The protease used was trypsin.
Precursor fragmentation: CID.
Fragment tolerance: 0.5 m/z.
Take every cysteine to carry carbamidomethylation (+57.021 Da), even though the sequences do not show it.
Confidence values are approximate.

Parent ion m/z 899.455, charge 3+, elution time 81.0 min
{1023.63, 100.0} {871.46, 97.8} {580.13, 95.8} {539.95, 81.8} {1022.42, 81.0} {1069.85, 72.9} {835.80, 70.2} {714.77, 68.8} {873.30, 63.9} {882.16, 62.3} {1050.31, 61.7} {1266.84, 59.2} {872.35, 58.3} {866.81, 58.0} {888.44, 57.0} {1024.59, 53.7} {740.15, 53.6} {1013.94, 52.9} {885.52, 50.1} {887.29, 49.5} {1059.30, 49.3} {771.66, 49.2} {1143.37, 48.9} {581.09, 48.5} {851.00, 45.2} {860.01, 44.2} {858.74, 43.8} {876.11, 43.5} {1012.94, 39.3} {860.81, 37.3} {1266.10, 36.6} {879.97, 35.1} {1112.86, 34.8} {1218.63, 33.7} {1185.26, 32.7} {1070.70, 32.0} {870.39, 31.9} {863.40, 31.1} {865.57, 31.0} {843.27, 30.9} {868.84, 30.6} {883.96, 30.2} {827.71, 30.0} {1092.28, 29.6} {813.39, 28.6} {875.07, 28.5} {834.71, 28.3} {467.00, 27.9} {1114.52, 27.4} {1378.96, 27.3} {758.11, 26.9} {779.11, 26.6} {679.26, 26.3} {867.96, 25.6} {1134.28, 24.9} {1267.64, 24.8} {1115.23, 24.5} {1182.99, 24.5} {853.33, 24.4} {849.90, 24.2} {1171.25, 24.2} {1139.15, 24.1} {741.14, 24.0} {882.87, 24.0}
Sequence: APAGAVIPFGSM(ox)ELALEASQSLETYK (0.60)
Marked peaks: 871.46 (b_18^2+), 580.13 (b_7), 539.95 (y_4), 1022.42 (b_21^2+), 835.80 (b_17^2+), 714.77 (b_15^2+), 740.15 (y_6), 1059.30 (y_19^2+), 771.66 (b_16^2+), 1143.37 (b_23^2+), 581.09 (b_7 M+1), 467.00 (b_6), 679.26 (b_14^2+), 1115.23 (b_12 or y_20^2+), 853.33 (a_10), 741.14 (y_6 M+1)